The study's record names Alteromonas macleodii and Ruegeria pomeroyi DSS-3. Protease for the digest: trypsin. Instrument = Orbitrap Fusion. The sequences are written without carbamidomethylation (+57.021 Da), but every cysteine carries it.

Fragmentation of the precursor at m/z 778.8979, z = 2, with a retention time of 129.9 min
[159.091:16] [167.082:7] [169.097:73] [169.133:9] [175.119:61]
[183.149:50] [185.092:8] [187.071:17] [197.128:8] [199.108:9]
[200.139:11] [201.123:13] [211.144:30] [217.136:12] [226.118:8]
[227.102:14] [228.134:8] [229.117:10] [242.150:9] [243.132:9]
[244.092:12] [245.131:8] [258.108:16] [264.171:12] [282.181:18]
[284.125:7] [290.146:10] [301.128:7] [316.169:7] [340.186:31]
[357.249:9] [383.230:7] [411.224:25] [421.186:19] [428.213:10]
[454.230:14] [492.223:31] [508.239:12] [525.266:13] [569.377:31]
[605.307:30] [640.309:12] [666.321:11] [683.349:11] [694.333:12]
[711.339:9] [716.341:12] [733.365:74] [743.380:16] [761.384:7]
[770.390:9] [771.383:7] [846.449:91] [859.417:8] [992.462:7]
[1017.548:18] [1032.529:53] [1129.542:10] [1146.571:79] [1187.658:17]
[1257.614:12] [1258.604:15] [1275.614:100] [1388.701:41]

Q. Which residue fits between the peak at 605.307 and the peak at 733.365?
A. For a gap of 128.058, the match is glutamine (Q), with residue mass 128.059.

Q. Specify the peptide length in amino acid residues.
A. The peptide has 13 residues.

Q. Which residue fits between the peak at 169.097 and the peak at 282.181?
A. A gap of 113.084 fits leucine or isoleucine (L/I), residue mass 113.084.

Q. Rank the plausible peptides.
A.
  APIENWIQLAMDR (99%)

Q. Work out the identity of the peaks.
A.
159.091,imm(W)
169.097,b2+
175.119,y1+
183.149,int(PI-CO)
211.144,int(PI)
242.150,int(IQ)
243.132,int(IE)
244.092,int(EN)
264.171,b3-H2O+
282.181,b3+
290.146,y2+
301.128,int(NW)
316.169,int(LAM)
340.186,int(PIE)
383.230,a4+
411.224,b4+
421.186,y3+
454.230,int(PIEN)
492.223,y4+
508.239,b5-NH3+
525.266,b5+
605.307,y5+
640.309,int(PIENW)
683.349,a6+
711.339,b6+
716.341,y6-NH3+
733.365,y6+
743.380,y12++
770.390,prec-NH3++
846.449,y7+
1032.529,y8+
1129.542,y9-NH3+
1146.571,y9+
1257.614,y10-H2O+
1275.614,y10+
1388.701,y11+